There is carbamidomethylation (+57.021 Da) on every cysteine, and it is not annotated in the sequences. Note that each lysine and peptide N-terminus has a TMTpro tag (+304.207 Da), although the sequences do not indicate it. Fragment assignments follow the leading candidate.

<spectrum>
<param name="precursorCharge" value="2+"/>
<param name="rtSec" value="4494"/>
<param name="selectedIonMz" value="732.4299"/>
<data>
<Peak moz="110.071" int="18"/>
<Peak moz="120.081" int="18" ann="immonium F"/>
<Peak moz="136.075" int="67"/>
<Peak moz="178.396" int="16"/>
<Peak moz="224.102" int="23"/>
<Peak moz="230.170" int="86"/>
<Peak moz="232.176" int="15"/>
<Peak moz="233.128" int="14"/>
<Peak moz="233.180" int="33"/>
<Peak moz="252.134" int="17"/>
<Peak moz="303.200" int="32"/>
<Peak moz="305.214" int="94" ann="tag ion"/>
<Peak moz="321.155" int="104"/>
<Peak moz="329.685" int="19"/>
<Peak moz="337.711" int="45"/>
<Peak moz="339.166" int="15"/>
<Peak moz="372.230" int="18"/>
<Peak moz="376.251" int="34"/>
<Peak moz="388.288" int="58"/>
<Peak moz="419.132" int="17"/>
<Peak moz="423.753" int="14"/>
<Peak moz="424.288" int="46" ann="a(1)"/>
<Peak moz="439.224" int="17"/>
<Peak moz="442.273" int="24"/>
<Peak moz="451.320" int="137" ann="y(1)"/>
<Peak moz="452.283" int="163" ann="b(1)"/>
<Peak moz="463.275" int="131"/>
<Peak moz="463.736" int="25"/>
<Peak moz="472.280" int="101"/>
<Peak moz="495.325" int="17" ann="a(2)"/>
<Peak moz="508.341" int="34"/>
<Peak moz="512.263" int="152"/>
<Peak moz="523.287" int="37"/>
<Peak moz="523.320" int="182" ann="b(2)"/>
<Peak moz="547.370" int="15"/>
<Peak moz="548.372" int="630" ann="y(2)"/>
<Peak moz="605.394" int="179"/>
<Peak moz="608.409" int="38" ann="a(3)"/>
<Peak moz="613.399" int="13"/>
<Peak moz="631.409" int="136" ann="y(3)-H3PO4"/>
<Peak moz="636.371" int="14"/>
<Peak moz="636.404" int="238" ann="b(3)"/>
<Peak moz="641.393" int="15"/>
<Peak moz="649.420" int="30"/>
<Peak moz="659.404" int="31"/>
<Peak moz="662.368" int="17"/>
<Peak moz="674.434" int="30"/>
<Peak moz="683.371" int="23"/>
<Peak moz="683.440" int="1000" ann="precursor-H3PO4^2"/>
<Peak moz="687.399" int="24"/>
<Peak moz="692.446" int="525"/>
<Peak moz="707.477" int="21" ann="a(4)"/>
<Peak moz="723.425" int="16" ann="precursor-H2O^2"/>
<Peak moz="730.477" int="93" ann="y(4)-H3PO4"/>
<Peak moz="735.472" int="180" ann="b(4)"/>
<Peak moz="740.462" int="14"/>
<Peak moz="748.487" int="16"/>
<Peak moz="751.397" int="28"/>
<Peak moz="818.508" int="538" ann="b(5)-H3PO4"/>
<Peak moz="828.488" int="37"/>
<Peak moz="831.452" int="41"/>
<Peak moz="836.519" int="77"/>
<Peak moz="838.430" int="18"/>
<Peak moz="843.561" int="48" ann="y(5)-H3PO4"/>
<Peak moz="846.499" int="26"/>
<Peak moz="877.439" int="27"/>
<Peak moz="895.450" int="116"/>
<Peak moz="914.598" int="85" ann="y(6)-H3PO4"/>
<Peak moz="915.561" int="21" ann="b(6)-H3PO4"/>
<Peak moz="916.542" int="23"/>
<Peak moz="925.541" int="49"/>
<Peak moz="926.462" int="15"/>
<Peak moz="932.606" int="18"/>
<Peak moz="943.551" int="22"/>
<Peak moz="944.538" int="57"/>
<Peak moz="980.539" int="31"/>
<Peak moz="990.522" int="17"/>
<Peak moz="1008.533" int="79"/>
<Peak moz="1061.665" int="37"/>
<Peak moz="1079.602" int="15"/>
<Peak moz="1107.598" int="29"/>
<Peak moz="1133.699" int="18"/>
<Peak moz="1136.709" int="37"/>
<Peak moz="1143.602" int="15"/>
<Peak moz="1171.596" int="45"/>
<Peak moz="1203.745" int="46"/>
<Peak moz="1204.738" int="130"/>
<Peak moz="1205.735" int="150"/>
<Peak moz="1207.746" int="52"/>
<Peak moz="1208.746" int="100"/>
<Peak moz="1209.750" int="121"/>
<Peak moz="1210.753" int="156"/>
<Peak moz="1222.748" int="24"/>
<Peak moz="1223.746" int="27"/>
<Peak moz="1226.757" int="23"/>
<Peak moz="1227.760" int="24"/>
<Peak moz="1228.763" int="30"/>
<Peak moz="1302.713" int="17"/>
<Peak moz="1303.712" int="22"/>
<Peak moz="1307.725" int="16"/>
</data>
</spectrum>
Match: FALVT[Phospho]PK - 98%
PTMs: phosphorylation on T5; Matched intensity: 49%; Bond coverage: 6 of 6; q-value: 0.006; Species: Homo sapiens; Order not fixed by the main ion series: none

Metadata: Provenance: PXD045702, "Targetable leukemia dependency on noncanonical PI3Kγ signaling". Sample origin: Homo sapiens. Sample details: extract: phosphopeptide enrichment (Fe-NTA). The enzyme used for digestion was trypsin. The mass spectrometer used was Orbitrap Fusion Lumos, with HCD as the fragmentation method.